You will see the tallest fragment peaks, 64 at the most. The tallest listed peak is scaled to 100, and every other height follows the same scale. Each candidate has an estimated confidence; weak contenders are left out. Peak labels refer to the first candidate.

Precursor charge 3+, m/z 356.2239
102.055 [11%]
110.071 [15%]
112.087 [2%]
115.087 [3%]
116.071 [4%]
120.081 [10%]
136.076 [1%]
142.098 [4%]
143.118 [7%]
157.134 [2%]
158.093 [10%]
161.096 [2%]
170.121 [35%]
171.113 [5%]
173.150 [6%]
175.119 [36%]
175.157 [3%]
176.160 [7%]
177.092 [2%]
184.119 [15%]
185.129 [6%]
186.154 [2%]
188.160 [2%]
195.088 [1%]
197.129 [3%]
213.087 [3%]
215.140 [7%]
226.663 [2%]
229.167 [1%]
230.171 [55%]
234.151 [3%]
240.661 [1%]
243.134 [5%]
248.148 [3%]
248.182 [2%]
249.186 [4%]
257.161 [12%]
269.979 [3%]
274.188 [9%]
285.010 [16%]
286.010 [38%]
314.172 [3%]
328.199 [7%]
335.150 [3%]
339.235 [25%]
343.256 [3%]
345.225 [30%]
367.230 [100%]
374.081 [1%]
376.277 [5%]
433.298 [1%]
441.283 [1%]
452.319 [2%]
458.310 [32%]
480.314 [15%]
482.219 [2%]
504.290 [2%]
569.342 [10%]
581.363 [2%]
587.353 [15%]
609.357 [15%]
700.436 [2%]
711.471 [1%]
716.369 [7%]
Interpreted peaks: 102.06 imm. E | 110.07 imm. H | 112.09 imm. R-NH3 | 143.12 internal IG-CO | 158.09 y1-NH3 | 171.11 internal IG | 175.12 y1 | 184.12 b1 2+ | 215.14 internal IE-CO | 230.17 tag ion | 234.15 y6 3+ | 240.66 b2 2+ | 243.13 internal IE | 328.20 y3-NH3 | 339.24 a1 | 345.23 y3 | 367.23 b1 | 441.28 y4-NH3 | 452.32 a2 | 458.31 y4 | 480.31 b2 | 569.34 y5-H2O | 581.36 a3 | 587.35 y5 | 609.36 b3 | 700.44 y6
ID: (tmt)-HIEIGLR (prob. 0.50)

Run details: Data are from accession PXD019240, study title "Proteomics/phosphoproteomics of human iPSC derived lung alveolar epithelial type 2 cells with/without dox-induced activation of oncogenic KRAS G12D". The sample was taken from Homo sapiens. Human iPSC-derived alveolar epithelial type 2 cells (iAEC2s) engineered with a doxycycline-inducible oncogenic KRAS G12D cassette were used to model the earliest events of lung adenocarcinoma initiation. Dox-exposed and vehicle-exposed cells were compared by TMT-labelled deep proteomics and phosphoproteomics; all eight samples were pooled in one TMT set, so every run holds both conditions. Experimental condition: strain: iPSC line with NKX2-1 GFP and SFTPC tdTomato reporters; material: iPSC-derived alveolar epithelial type 2 cells; genotype: doxycycline-inducible KRAS G12D in AAVS1; extract: whole proteome; tmt mix: doxycycline vs vehicle. enzyme=trypsin. Acquisition instrument: Q Exactive HF-X. The peak lists were processed by MaxQuant, which moves fragments of known charge to their 1+ m/z.